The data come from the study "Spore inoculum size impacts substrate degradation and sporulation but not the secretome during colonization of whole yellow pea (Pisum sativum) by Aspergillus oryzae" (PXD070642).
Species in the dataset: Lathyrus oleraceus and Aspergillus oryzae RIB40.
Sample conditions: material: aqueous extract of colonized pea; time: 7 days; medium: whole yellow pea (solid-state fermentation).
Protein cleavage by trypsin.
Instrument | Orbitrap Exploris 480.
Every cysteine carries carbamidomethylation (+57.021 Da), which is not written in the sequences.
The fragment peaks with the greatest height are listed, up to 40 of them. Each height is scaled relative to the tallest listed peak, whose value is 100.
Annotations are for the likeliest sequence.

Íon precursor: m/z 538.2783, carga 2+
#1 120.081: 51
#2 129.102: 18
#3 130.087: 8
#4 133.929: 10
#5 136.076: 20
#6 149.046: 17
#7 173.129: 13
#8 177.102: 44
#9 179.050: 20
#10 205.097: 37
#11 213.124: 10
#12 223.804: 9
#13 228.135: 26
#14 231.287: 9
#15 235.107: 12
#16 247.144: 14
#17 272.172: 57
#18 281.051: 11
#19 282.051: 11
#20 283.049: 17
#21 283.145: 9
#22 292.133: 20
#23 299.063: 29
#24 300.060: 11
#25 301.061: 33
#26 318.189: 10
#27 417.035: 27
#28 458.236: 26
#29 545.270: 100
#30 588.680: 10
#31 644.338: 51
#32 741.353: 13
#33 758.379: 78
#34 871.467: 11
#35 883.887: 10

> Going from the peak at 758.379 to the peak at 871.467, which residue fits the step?
A gap of 113.088 fits leucine or isoleucine (L/I), residue mass 113.084.

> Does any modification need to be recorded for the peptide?
No, nothing to report.

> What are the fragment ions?
y2 at 272.172 | y4 at 458.236 | y5 at 545.270 | y6 at 644.338 | y7 at 758.379 | y8 at 871.467 | b2 at 205.097 | y7-NH3 at 741.353 | a2 at 177.102 | internal LN at 228.135 | Imm-F at 120.081

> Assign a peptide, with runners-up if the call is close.
GFLNVSGEPR
Probability: 99%
Alternatives: none in contention

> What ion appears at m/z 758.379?
The peak at m/z 758.379 belongs to y7, i.e. the last 7 residues (NVSGEPR), charge 1+.

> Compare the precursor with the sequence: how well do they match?
Using the theoretical m/z of 538.2802, one obtains an error of -3.5 ppm.

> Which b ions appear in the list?
b2.

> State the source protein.
Copper-containing nitrite reductase (AO090012000170, Q2UDH5, Aspergillus oryzae), residues 423 to 432.